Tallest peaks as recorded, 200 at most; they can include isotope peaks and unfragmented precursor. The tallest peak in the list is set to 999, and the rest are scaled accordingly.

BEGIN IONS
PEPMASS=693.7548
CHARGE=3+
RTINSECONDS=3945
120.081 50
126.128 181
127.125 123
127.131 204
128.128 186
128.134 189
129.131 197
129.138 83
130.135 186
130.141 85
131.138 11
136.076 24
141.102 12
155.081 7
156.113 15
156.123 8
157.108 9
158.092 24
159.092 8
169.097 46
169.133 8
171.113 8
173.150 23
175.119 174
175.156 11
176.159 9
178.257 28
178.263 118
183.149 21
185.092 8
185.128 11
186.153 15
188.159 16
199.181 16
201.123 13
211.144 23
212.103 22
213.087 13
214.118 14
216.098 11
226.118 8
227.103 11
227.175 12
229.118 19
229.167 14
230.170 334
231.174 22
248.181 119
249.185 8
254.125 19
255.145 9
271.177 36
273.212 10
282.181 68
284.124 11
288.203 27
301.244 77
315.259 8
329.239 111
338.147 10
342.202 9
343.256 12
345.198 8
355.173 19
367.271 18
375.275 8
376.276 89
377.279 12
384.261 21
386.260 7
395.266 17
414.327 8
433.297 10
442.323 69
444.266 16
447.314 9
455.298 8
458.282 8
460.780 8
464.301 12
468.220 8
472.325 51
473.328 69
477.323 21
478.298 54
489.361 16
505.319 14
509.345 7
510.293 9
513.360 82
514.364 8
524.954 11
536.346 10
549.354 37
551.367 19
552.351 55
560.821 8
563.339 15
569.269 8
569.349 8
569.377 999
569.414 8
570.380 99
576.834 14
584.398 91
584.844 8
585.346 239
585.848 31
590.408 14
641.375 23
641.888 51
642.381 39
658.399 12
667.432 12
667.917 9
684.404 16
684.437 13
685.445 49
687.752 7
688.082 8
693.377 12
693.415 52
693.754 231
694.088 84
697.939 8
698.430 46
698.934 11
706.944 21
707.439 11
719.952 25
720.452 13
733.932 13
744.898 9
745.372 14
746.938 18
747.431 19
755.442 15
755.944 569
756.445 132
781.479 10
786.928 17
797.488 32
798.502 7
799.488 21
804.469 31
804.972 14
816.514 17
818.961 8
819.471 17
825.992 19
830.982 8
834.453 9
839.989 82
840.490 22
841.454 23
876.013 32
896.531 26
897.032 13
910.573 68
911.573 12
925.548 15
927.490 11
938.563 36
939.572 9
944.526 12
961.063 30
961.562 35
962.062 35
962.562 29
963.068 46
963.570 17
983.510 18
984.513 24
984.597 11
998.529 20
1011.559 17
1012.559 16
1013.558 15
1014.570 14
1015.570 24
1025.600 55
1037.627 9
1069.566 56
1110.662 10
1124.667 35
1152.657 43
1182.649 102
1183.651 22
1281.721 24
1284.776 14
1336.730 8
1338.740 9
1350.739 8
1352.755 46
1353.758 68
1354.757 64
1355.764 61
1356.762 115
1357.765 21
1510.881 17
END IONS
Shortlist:
1. (tmt)-VIAATNRVDILDPALLR (near certain)
Theoretical neutral mass: 2078.2415 Da; Precursor mass error: +0.5 ppm; Backbone bonds with an ion: 16 of 16; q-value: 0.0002; Precursor neutral mass: 2078.243 Da
Matched peaks: y5 (569.38); b12++ (755.94); whole tag (230.17); b9++ (585.35); p+++ (693.75); reporter (127.13); reporter (129.13); reporter (128.13); reporter (130.14); reporter (128.13); reporter (126.13); y1 (175.12); b12++ isotope (756.45); reporter (127.13); b1 (329.24); y5 isotope (570.38); b4 (584.40); reporter (130.14); p+++ isotope (694.09); reporter (129.14); b3 (513.36); b14++ (839.99); a1 (301.24); b2 (442.32); int. PAL (282.18); y8 (910.57); y5-NH3 (552.35); y9 (1025.60); b7++ (478.30); b10++ (641.89); y4 (472.33); b5 (685.45); int. PA (169.10); b11++ (698.43); b9-NH3 (1152.66); y2-NH3 (271.18); b7-NH3 (938.56); y10 (1124.67); y16++ (876.01); y7 (797.49); b13++ (804.47); b9++ isotope (585.85); y2 (288.20); b15++ (896.53); y1-NH3 (158.09); whole tag isotope (231.17); b14++ isotope (840.49); y3-NH3 (384.26); b6 (799.49); b12-NH3++ (747.43); int. DI (229.12); b12-H2O++ (746.94); y15++ (819.47); int. PALL (395.27); b12 (1510.88); int. IL-CO (199.18); y6 (684.40); b13++ isotope (804.97); b9-NH3++ (576.83); int. DI-CO (201.12); b15++ isotope (897.03); int. DP (213.09); y8 isotope (911.57); int. IL (227.18); int. PA-CO (141.10); b5-H2O (667.43); b11++ isotope (698.93); int. TN (216.10); int. IA (185.13); reporter (131.14); int. DPA (284.12); b6-H2O (781.48); int. DIL (342.20); b7-NH3 isotope (939.57); b8-NH3 (1037.63); y1-H2O (157.11); int. DP-CO (185.09); b3 isotope (514.36); b14-H2O++ (830.98); y4-NH3 (455.30); a2 (414.33); p-H2O+++ isotope (688.08); p-H2O+++ (687.75)

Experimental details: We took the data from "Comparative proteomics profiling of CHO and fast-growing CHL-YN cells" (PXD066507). Species: Cricetulus griseus. The study compares the proteomes of antibody-producing Chinese hamster lung (CHL-YN) cells, antibody-producing CHO-K1 cells and Chinese hamster lung tissue. The aim is to find which features of the fast-growing CHL-YN host come from the tissue and which are unique to the cell line. Biological triplicates of each group were TMT10plex-labelled, pooled and fractionated into 24 fractions, so each run holds all groups. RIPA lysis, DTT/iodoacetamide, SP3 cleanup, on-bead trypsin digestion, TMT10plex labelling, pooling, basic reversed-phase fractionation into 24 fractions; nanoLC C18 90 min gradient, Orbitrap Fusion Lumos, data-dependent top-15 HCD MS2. The sample: tmt channels: CHO-K1-IgG cells, CHL-YN-IgG cells, lung tissue (triplicates); fraction: 12. Digestion protease: trypsin. Instrument: Orbitrap Fusion Lumos; fragmentation: HCD.